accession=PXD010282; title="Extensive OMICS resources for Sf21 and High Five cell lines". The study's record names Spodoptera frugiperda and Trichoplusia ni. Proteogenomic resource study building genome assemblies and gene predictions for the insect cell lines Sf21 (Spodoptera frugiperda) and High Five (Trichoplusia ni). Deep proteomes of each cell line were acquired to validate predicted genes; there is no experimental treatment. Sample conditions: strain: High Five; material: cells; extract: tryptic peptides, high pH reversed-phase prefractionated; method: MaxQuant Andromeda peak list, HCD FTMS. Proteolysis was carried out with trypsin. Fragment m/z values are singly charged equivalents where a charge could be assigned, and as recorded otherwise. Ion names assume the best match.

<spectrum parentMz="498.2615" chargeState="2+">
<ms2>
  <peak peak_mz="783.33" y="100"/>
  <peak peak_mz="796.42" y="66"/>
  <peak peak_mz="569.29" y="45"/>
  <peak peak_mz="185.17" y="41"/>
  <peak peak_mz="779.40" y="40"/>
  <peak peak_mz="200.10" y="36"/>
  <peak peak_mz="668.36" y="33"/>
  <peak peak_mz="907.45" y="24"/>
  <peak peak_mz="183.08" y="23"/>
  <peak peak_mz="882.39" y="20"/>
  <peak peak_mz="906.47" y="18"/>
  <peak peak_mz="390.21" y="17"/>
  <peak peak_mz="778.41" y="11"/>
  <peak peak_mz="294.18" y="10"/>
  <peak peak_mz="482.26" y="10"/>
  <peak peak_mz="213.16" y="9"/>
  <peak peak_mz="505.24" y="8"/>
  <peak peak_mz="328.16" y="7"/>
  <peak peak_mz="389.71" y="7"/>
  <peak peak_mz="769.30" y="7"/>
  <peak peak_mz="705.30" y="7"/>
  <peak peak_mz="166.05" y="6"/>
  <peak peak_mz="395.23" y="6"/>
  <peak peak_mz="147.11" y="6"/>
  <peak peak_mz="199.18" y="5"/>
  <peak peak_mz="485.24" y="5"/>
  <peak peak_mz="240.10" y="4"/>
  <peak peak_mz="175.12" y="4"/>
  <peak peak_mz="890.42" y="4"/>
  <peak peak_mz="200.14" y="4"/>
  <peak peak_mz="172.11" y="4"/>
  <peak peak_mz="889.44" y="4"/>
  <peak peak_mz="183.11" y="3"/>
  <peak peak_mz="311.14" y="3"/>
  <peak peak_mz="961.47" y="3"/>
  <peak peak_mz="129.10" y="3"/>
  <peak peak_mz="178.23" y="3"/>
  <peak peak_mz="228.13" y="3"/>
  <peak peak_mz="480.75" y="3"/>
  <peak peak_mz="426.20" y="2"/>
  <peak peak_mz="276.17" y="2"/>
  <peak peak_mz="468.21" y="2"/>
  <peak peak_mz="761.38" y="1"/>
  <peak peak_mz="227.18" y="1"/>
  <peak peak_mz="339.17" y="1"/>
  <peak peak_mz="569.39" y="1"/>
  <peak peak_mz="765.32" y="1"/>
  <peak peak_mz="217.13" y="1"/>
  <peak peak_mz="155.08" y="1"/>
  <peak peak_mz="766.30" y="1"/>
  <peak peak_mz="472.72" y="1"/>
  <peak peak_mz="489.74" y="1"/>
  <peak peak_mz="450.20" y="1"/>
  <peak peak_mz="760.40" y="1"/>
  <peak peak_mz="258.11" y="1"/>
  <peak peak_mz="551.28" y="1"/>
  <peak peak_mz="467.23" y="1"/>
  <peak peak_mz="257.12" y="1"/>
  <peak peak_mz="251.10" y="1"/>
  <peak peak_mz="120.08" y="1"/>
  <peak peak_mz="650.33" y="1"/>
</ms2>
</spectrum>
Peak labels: 147.11 -> y(1)+ +K, 294.18 -> y(2)+ +F, 395.23 -> y(3)+ +T, 482.26 -> y(4)+ +S, 569.29 -> y(5)+ +S, 668.36 -> y(6)+ +V, 796.42 -> y(7)+ +Q, 200.10 -> b(2)+ +AQ, 328.16 -> b(3)+ +Q, 129.10 -> y(1)-H2O+, 276.17 -> y(2)-H2O+, 551.28 -> y(5)-H2O+, 778.41 -> y(7)-H2O+, 779.40 -> y(7)-NH3+, 389.71 -> y(7)-H2O++, 906.47 -> y(8)-H2O+, 907.45 -> y(8)-NH3+, 183.08 -> b(2)-NH3+, 311.14 -> b(3)-NH3+, 172.11 -> a(2)+, 489.74 -> p-NH3++, 200.14 -> internal-QV-CO, 228.13 -> internal-QV, 257.12 -> internal-QQ, 120.08 -> immonium F
Candidate: AQQVSSTFK, probability 99%
Mods: none
Elemental formula: C43H70N12O15
Calculated monoisotopic mass: 994.5084 Da
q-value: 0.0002
Neutral mass: 994.508 Da